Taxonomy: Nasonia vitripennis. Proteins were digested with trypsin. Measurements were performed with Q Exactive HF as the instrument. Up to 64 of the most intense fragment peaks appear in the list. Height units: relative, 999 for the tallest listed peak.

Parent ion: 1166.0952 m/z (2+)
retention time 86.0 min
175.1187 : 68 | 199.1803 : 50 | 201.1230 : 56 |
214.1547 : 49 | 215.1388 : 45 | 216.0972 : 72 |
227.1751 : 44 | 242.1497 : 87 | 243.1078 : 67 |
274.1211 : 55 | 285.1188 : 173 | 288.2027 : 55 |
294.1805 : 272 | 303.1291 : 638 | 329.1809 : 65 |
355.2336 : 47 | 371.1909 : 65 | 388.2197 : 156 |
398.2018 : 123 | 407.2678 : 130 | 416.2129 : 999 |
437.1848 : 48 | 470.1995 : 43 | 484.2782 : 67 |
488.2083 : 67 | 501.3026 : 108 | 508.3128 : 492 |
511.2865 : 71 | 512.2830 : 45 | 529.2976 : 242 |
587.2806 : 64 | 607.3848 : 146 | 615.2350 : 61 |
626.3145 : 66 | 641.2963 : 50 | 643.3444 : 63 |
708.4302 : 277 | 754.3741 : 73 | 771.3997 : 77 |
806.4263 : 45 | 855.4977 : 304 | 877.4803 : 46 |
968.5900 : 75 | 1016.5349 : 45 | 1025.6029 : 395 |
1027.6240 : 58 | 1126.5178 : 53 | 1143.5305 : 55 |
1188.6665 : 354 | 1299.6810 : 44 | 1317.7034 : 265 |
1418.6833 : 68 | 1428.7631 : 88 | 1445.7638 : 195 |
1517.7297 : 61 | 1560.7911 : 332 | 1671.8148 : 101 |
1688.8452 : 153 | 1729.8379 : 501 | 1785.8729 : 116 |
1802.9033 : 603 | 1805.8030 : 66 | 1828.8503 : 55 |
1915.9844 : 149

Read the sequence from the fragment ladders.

Given a precursor m/z of 1166.0952 and a charge of 2+, the neutral mass equals 2330.176 Da.

Beginning at water plus a proton (19.018), read the y ions from the C-terminus:
y2 294.1805: +275.1627 = a gap that may be F + K (this step gives no order)
y3 407.2678: +113.0873 = L/I
y4 508.3128: +101.0450 = T
y5 607.3848: +99.0720 = V
y6 708.4302: +101.0454 = T
y7 855.4977: +147.0675 = F
y8 968.5900: +113.0923 = L/I
y9 1025.6029: +57.0129 = G
y10 1188.6665: +163.0636 = Y
y11 1317.7034: +129.0369 = E
y12 1445.7638: +128.0604 = Q
y13 1560.7911: +115.0273 = D
y14 1688.8452: +128.0541 = Q
y15 1802.9033: +114.0581 = N
y16 1915.9844: +113.0811 = L/I
Difference between MH+ and the last y ion: 415.20 = a gap, not read here

b ions in order from the N-terminus, measured from a proton (1.007):
b? 303.1291: +302.1218 = a gap, not read here
b? 416.2129: +113.0838 = L/I
b? 529.2976: +113.0847 = L/I
b? 643.3444: +114.0468 = N
b? 771.3997: +128.0553 = Q
b? 1143.5305: +372.1308 = a gap, not read here

Combined: [gap 302.1218]LLNQDQEYGLFTVTL[gap 275.1627]. These steps give only the mass of each gap. Each L may be isoleucine.

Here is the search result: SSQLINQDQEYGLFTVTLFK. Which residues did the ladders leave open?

SSQ weighs 302.123, for the gap of 302.1218.
FK weighs 275.163, for the gap of 275.1627.
Total: 2330.179 Da calculated, 2330.176 Da from the precursor.

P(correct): 99%
Marked peaks: 294.1805 -> y2 | 407.2678 -> y3 | 508.3128 -> y4 | 607.3848 -> y5 | 708.4302 -> y6 | 855.4977 -> y7 | 968.5900 -> y8 | 1025.6029 -> y9 | 1188.6665 -> y10 | 1317.7034 -> y11 | 1445.7638 -> y12 | 1560.7911 -> y13 | 1688.8452 -> y14 | 1802.9033 -> y15 | 1915.9844 -> y16 | 303.1291 -> b3 | 416.2129 -> b4 | 529.2976 -> b5 | 643.3444 -> b6 | 771.3997 -> b7 | 1143.5305 -> b10 | 1299.6810 -> y11-H2O | 1428.7631 -> y12-NH3 | 1671.8148 -> y14-NH3 | 1785.8729 -> y15-NH3 | 285.1188 -> b3-H2O | 398.2018 -> b4-H2O | 511.2865 -> b5-H2O | 626.3145 -> b6-NH3 | 754.3741 -> b7-NH3 | 1126.5178 -> b10-NH3 | 388.2197 -> a4 | 501.3026 -> a5 | 199.1803 -> int LI-CO | 201.1230 -> int TV | 214.1547 -> int QL-CO | 215.1388 -> int TL | 216.0972 -> int SQ | 227.1751 -> int LI | 242.1497 -> int QL | 243.1078 -> int NQ | 329.1809 -> int SQL | 355.2336 -> int QLI